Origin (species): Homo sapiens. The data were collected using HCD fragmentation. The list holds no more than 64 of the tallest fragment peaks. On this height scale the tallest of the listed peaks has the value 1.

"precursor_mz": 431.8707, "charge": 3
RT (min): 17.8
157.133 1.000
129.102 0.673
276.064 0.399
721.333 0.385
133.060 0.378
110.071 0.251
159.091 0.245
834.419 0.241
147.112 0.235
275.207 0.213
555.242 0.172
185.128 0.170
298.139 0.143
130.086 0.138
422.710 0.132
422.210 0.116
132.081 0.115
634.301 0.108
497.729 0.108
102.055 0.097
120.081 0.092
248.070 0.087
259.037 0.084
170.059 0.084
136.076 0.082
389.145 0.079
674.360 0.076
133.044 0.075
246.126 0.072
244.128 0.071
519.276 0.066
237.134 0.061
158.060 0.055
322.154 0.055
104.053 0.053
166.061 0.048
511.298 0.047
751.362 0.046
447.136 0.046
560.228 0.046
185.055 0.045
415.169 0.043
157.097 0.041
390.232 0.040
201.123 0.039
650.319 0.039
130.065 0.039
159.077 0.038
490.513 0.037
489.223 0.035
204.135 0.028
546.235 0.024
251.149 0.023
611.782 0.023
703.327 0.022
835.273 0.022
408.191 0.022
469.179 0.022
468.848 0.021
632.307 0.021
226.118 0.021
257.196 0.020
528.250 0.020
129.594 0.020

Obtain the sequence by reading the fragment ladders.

For the precursor at m/z 431.8707 in charge state 3+, the neutral mass is 1292.590 Da.

The y ions, taken from the C-terminus, build up from water plus a proton (19.018):
y1 147.112: +128.094 = K
y2 275.207: +128.095 = K
y3 390.232: +115.025 = D
y4 519.276: +129.044 = E
y5 634.301: +115.025 = D
y6 721.333: +87.032 = S
y7 834.419: +113.086 = L/I
End of the y ladder to MH+: 459.18 = a gap that this step does not resolve

Partial sequence: <gap 459.18>LSDEDKK. Mass does not tell L from I, so L stands for either.

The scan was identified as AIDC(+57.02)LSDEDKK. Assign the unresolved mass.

459.18 = AIDC(+57.02) (calculated 459.179)
Peptide mass: 1292.592 Da (calculated).

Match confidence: near certain
Fragment assignments: a(2) at 157.133 | y(1)-H2O at 129.102 | internal-DC(+57.02) at 276.064 | y(6) at 721.333 | y(7) at 834.419 | y(1) at 147.112 | y(2) at 275.207 | y(9)^2 at 555.242 | b(2) at 185.128 | y(1)-NH3 at 130.086 | y(5) at 634.301 | y(8)^2 at 497.729 | imm E at 102.055 | internal-DC(+57.02)-CO at 248.070 | internal-IDC(+57.02) at 389.145 | imm C(cam) at 133.044 | internal-DK at 244.128 | y(4) at 519.276 | internal-SDED at 447.136 | y(3) at 390.232 | internal-LS at 201.123 | y(9)-H2O^2 at 546.235 | y(10)^2 at 611.782 | y(6)-H2O at 703.327 | y(10)^3 at 408.191 | y(2)-H2O at 257.196 | y(2)-NH3^2 at 129.594